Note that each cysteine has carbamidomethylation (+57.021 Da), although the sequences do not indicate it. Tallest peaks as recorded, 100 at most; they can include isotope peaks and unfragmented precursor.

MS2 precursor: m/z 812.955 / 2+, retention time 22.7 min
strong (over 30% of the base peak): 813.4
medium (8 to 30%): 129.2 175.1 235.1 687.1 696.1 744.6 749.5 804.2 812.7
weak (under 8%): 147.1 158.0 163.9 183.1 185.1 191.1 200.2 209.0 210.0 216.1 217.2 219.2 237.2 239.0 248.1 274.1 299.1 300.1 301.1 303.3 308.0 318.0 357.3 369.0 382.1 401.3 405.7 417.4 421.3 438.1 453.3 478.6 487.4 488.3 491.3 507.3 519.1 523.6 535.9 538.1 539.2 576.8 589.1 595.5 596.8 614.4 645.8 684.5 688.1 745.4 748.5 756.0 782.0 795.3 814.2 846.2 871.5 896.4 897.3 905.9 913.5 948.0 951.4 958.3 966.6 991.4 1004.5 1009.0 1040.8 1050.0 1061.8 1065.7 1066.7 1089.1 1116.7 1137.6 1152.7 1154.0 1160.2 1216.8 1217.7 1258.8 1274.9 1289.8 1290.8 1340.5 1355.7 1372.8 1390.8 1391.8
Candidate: HPTHSGHLTVAALKR, probability 99%
PTMs: none | Chemical formula: C71H117N25O19 | Calculated mass: 1623.8958 Da | Cleavages seen: 9 of 14 | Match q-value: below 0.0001 | Order not shown by the fragments: G6-H7, L8-A11, A12-L13
Peak identities: {"158.0": "y1-NH3", "175.1": "y1", "235.1": "b2", "303.3": "y2", "487.4": "y4", "687.1": "y13-H2O 2+", "696.1": "y13 2+", "744.6": "y14 2+", "804.2": "parent-H2O 2+", "871.5": "y8", "1065.7": "y10", "1066.7": "y10 isotope", "1152.7": "y11", "1289.8": "y12", "1290.8": "y12 isotope", "1372.8": "y13-H2O", "1390.8": "y13"}

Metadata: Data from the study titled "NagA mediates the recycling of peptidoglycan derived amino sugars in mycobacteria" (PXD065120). Taxonomy: Mycolicibacterium smegmatis. Proteins were subjected to digestion with trypsin. Data were collected on Orbitrap Fusion. Fragments were measured at unit resolution, so match them within 0.5 m/z.